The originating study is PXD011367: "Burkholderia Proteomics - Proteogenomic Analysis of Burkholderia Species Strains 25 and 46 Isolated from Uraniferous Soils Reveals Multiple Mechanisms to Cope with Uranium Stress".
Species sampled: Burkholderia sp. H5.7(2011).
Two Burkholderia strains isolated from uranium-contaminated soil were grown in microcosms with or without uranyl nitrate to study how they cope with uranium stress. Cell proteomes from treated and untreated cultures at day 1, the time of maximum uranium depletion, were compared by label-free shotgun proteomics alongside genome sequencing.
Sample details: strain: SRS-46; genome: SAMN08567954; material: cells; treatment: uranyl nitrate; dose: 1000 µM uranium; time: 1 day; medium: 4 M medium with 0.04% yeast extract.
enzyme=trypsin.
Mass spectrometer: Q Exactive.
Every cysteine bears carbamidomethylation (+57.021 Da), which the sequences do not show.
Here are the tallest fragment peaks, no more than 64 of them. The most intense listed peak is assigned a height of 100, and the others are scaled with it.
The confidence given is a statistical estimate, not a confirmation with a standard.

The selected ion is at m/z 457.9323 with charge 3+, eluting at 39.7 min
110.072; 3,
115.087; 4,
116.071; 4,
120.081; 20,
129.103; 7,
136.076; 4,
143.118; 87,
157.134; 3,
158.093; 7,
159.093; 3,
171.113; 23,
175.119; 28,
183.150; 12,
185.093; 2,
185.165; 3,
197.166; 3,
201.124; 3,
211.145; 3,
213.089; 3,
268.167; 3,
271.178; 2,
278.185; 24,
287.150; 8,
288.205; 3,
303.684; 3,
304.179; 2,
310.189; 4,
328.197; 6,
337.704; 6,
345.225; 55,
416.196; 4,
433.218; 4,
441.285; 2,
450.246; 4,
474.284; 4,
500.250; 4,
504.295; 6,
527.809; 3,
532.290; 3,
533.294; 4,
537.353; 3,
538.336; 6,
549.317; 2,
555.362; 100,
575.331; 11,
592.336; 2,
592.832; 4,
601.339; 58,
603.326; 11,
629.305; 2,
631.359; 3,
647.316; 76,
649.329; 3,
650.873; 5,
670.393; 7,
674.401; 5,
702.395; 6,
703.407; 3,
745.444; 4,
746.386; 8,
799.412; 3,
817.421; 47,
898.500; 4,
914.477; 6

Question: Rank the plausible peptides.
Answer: AVFREVDPLGLR
Confidence: high, 99%

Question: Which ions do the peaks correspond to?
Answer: y5 = 555.362, a2 = 143.118, y10(2+) = 601.339, y3 = 345.225, b7 = 817.421, y1 = 175.119, y5(2+) = 278.185, b2 = 171.113, imm F = 120.081, int PL-CO = 183.150, b5 = 603.326, a5 = 575.331, y1-NH3 = 158.093, y6 = 670.393, y3-NH3 = 328.197, y5-NH3 = 538.336, b8 = 914.477, b6 = 702.395, a6 = 674.401, y11(2+) = 650.873, y10-NH3(2+) = 592.832, int FRE = 433.218, y8 = 898.500, b4 = 474.284, int REVD = 500.250, y2 = 288.205, int VFRE = 532.290, int PL = 211.145, b7-H2O = 799.412, int PLG = 268.167, int DP = 213.089, y9(2+) = 527.809, int FR = 304.179, y10-H2O(2+) = 592.336, y2-NH3 = 271.178, y4-NH3 = 441.285, int DP-CO = 185.093